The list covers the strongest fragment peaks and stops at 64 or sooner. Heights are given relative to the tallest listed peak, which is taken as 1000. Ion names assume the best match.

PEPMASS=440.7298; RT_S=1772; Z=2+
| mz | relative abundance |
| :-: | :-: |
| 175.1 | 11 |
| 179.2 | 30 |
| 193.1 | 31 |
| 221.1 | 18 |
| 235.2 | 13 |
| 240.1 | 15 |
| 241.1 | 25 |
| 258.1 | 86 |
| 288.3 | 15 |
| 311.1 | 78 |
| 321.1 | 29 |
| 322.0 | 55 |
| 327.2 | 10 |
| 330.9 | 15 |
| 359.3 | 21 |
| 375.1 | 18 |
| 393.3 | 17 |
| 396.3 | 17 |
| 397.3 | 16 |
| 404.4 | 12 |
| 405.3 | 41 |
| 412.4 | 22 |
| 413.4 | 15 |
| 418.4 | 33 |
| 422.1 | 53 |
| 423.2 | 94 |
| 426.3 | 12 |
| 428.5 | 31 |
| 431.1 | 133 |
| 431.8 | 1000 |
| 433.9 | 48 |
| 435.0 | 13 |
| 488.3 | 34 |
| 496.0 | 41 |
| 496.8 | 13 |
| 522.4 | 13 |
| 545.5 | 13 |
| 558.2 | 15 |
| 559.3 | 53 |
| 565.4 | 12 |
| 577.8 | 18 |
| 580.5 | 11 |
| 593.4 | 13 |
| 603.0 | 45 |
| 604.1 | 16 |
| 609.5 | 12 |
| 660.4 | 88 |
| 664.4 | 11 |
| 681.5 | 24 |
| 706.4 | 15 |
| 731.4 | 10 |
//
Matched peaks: y_3 +ALR at 359.3 | y_4 +E at 488.3 | y_5 +A at 559.3 | y_6 +T at 660.4 | y_7²⁺ +Y at 412.4 | a_2 at 193.1 | parent-H2O²⁺ at 431.8
Candidate: GYTAEALR (99%)
Chemical formula: C38H61N11O13 | Theoretical neutral mass: 879.4450 Da | Error: +0.0 ppm | Bond coverage: 5 of 7 | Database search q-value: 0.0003 | Source protein: Glutamine--tRNA ligase (glnS, Q188C8) | Residues: 299-306 | Observed mass: 879.445 Da

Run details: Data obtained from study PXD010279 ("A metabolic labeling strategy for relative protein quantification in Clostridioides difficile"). Source organism: Clostridioides difficile 630. The study establishes 15N metabolic labeling for relative protein quantification in Clostridioides difficile 630Δerm. Cytosolic proteomes of cells grown in complex medium (BHI) and two minimal media (CDMM, CDCM), harvested in late exponential and early stationary phase in biological triplicates, were spiked with a 15N-labelled heavy standard and compared with label-free quantification (NSAF, LFQ). Sample details: strain: 630Δerm; material: cells; extract: cytosolic protein fraction; medium: brain heart infusion (BHI) complex medium; time: late exponential phase; internal standard: 15N-labelled cells grown on 15N-CDCM. Cleaved with trypsin. These are CID spectra acquired on LTQ Orbitrap Velos. Fragments were measured at unit resolution, so match them within 0.5 m/z.